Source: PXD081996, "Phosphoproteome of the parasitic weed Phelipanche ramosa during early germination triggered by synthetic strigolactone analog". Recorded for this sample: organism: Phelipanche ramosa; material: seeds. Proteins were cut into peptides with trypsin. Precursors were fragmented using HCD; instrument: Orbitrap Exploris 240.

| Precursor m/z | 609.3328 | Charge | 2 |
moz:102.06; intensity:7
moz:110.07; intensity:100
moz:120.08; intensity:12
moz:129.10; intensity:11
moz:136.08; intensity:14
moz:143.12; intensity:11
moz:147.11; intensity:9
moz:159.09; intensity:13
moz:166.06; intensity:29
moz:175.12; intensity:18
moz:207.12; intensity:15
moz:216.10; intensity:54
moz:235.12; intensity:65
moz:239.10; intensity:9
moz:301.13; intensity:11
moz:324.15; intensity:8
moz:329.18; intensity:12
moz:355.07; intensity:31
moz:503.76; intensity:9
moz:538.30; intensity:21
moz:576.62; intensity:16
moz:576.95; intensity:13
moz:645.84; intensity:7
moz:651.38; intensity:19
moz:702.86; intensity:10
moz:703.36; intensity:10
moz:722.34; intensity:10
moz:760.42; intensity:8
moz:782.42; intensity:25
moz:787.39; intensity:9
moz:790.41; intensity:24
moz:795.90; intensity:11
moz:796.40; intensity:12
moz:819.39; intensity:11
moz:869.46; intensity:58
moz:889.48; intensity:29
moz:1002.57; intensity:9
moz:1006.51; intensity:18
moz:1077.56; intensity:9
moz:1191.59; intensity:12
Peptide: TNIVNMVDIAK
Posterior probability: 0.90
Elemental formula: C52H92N14O17S
Calculated mass: 1216.6486 Da
Intensity explained: 19%
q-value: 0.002
Measured neutral mass: 1216.651 Da
Stretches of unproven order: T1-N2, N5-A10
Fragment ions: 129.10 y1-H2O, 147.11 y1, 216.10 b2, 329.18 b3, 790.41 y7, 889.48 y8, 1002.57 y9